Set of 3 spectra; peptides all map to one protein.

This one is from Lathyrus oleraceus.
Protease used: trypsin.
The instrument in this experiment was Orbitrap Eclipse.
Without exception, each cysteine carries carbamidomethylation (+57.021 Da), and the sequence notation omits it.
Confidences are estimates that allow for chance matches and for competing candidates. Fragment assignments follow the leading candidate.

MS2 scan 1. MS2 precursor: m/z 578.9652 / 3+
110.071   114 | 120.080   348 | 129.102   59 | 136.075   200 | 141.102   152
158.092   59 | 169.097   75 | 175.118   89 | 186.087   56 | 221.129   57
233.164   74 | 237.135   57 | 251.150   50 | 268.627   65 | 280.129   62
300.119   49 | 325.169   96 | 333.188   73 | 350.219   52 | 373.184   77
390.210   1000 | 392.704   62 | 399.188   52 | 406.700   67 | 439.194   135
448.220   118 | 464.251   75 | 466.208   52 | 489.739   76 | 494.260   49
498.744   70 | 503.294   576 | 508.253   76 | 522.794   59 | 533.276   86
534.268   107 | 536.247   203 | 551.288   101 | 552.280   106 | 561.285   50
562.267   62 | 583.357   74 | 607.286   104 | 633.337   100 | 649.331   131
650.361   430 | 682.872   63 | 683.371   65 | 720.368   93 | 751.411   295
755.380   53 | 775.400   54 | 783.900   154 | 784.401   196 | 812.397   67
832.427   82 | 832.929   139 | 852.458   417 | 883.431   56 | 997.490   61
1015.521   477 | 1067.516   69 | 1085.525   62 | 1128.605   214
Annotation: 175.118 is y1 | 333.188 is y3 | 390.210 is y4 | 503.294 is y5 | 650.361 is y6 | 751.411 is y7 | 852.458 is y8 | 1015.521 is y9 | 1128.605 is y10 | 633.337 is y11 2+ | 682.872 is y12 2+ | 783.900 is y14 2+ | 832.427 is y15 2+ | 169.097 is b2 | 607.286 is b6 | 720.368 is b7 | 883.431 is b8 | 1085.525 is b10 | 158.092 is y1-NH3 | 373.184 is y4-NH3 | 1067.516 is b10-H2O | 141.102 is a2 | 237.135 is int VH | 251.150 is int HL | 300.119 is int PSD | 350.219 is int VHL | 399.188 is int PSDV | 439.194 is int SDVH | 536.247 is int PSDVH | 649.331 is int PSDVHL | 110.071 is imm H | 120.080 is imm F | 136.075 is imm Y | 683.371 is y12 2+ M+1 | 784.401 is y14 2+ M+1 | 832.929 is y15 2+ M+1
Plausible peptides:
- APSDVHLYTTFIGGTR	99%

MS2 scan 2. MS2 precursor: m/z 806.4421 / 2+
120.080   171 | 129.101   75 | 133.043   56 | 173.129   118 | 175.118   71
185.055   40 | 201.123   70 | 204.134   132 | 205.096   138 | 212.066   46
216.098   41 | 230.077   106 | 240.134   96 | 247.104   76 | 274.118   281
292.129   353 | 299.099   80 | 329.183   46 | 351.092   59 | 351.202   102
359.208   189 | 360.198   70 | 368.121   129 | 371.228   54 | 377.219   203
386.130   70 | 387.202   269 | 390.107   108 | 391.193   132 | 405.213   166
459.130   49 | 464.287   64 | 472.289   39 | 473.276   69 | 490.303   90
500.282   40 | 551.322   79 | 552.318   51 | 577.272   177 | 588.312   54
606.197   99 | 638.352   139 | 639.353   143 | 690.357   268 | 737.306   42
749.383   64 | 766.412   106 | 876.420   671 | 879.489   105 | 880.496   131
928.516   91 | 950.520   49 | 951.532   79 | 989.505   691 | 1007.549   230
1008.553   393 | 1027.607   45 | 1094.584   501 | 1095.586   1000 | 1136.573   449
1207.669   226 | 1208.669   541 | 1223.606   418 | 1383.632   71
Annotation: 204.134 is y2 | 351.202 is y3 | 464.287 is y4 | 551.322 is y5 | 638.352 is y6 | 766.412 is y7 | 879.489 is y8 | 950.520 is y9 | 1007.549 is y10 | 1094.584 is y11 | 1207.669 is y12 | 205.096 is b2 | 292.129 is b3 | 405.213 is b4 | 129.101 is y1-H2O | 749.383 is y7-NH3 | 274.118 is b3-H2O | 387.202 is b4-H2O | 500.282 is b5-H2O | 377.219 is a4 | 216.098 is int SGA | 329.183 is int LQS | 371.228 is int GSII | 120.080 is imm F
Plausible peptides:
- FGSIISGALQSSLFGK	99%

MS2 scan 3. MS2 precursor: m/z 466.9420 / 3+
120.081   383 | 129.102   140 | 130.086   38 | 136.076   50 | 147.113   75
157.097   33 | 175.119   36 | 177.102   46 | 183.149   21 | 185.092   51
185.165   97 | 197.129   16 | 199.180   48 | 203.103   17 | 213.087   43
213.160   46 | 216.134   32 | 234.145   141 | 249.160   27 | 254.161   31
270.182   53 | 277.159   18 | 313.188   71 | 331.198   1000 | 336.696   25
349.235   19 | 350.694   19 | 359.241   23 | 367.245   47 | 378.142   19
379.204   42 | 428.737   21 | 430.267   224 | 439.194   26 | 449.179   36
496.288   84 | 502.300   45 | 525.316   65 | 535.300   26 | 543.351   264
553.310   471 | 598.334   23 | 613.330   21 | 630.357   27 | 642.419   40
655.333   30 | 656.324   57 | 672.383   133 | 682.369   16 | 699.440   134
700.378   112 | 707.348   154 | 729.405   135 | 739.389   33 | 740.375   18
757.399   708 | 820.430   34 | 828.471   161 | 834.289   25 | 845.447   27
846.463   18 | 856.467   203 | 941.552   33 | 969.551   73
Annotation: 147.113 is y1 | 234.145 is y2 | 331.198 is y3 | 430.267 is y4 | 543.351 is y5 | 642.419 is y6 | 699.440 is y7 | 254.161 is b2 | 367.245 is b3 | 496.288 is b4 | 553.310 is b5 | 277.159 is b5 2+ | 700.378 is b6 | 350.694 is b6 2+ | 757.399 is b7 | 379.204 is b7 2+ | 856.467 is b8 | 428.737 is b8 2+ | 969.551 is b9 | 129.102 is y1-H2O | 130.086 is y1-NH3 | 216.134 is y2-H2O | 313.188 is y3-H2O | 157.097 is y3-H2O 2+ | 349.235 is b3-H2O | 175.119 is b3-H2O 2+ | 535.300 is b5-H2O | 682.369 is b6-H2O | 739.389 is b7-H2O | 740.375 is b7-NH3 | 525.316 is a5 | 672.383 is a6 | 729.405 is a7 | 828.471 is a8 | 941.552 is a9 | 185.092 is int PS | 185.165 is int VL-CO | 197.129 is int VP | 213.160 is int VL | 270.182 is int GVL | 120.081 is imm F
Plausible peptides:
- RPLEGFGVLVPSK	99%

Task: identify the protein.
Protoporphyrinogen oxidase (KIW84_035326, A0A9D4Y5T2, Pisum sativum).

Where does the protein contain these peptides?
FGSIISGALQSSLFGK (204-219), RPLEGFGVLVPSK (348-360), APSDVHLYTTFIGGTR (382-397).

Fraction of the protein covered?
covered=45; length=502 residues; coverage=9%